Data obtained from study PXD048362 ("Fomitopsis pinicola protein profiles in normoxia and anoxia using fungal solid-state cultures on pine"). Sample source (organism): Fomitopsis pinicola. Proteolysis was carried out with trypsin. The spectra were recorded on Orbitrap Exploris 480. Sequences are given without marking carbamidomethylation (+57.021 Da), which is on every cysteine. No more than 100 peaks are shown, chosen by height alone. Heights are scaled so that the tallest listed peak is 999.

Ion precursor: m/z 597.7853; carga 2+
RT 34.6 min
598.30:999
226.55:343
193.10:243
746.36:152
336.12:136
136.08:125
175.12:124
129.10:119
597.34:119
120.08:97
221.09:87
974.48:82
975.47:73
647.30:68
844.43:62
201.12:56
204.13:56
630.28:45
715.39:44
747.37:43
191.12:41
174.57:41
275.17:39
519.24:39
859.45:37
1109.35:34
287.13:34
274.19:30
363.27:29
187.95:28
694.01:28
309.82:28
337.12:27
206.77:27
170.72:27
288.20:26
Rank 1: GYDIVQDEAGK [firm]
Share of listed intensity explained: 34% | Backbone bonds with an ion: 7 of 10 | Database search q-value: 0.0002 | Source protein: NAD-binding protein (FOMPIDRAFT_148670, S8FSR0) | Position in protein: 318-328 | Observed mass: 1193.556 Da | Residues whose order the peaks leave open: G1-Y2, D7-E8, G10-K11
Peak annotations:
129.10: y(1)-H2O
136.08: imm(Y)
193.10: a(2)
204.13: y(2)
221.09: b(2)
275.17: y(3)
336.12: b(3)
519.24: y(5)
630.28: y(6)-NH3
647.30: y(6)
746.36: y(7)
859.45: y(8)
974.48: y(9)